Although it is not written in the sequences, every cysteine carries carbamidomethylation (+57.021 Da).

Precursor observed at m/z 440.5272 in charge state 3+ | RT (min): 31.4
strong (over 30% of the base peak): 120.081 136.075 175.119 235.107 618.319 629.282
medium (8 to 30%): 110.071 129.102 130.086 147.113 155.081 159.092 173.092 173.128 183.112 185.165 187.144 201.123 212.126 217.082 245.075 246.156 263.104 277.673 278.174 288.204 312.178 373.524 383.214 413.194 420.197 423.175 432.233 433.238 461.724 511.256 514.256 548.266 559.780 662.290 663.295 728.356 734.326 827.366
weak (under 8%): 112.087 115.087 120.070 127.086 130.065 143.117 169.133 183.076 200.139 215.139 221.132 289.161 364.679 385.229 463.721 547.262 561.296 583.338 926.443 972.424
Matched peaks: 110.071 is H immonium, 112.087 is R-NH3 immonium, 120.081 is F immonium, 173.092 is a2, 175.119 is y1, 183.076 is b2-H2O, 312.178 is y2, 364.679 is y6 2+, 383.214 is y3, 420.197 is y7-H2O 2+, 514.256 is y4, 629.282 is y5, 728.356 is y6, 972.424 is y8
Assignment: EAFDEVDMAHR
Match probability: 0.99
Modified residues: none | Elemental formula: C55H82N16O20S | Mass error: -1.1 ppm | Matched intensity: 33% | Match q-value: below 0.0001 | Precursor neutral mass: 1318.560 Da | Order taken from the database: E1-F3, D4-E5

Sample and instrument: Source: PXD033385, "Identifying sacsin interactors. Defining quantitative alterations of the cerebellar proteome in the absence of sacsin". Species listed for the study: Homo sapiens and Mus musculus. Recorded for this sample: strain: C57BL/6; material: cerebellum; genotype: Sacs knockout; extract: whole tissue lysate (8 M urea); method: Orbitrap Exploris 480. Proteins were cut into peptides with trypsin. The data were collected using HCD fragmentation.